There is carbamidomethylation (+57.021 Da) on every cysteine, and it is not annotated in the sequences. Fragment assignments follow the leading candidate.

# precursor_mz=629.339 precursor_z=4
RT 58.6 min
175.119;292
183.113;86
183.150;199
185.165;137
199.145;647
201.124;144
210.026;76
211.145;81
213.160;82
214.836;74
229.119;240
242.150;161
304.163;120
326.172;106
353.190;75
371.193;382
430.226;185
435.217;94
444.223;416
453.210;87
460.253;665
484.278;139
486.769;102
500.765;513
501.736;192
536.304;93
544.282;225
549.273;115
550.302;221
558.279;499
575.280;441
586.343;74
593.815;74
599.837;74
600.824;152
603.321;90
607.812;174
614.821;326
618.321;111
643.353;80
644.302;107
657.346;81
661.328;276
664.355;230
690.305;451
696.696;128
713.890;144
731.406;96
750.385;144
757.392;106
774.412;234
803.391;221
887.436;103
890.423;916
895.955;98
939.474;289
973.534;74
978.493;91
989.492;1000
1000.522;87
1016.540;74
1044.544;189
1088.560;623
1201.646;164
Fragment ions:
175.12 → y1 +R
304.16 → y2 +E
460.25 → y4 +GV
575.28 → y5 +D
690.31 → y6 +D
803.39 → y7 +L
890.42 → y8 +S
989.49 → y9 +V
1088.56 → y10 +V
1201.65 → y11 +L
895.96 → y16++
939.47 → y17++ +S
1044.54 → y19++ +PI
696.70 → y19+++
199.15 → b2 +VV
657.35 → b12++
713.89 → b13++ +L
887.44 → y16-NH3++
183.11 → internal IS-H2O
183.15 → internal PI-CO
185.17 → internal VL-CO
201.12 → internal IS
211.15 → internal PI
213.16 → internal VL
229.12 → internal LD
326.17 → internal LDP
453.21 → internal ISHD
Sequence: VVLDPISHDISHLVVSLDDGVER (99%)
Elemental formula: C110H180N30O37
Theoretical neutral mass: 2513.3126 Da
From protein: Putative Quinol-cytochrome c reductase, FeS subunit, modulated with PRC-barrel (Modular protein) (NITINOP_1591, A0A0S4KVP6)
Residues: 23-45
Order not fixed by the main ion series: L3-D4, P5-I6, H8-H12, G20-V21

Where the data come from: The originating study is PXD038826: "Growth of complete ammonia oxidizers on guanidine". The sample comes from Candidatus Nitrospira inopinata. Proteomics of the comammox bacterium Nitrospira inopinata grown on guanidine or ammonium as sole substrate. The design compares protein expression between the two substrate treatments, with replicate cultures. Peptides were generated by digestion with trypsin. Run on Q Exactive HF, fragmented with HCD.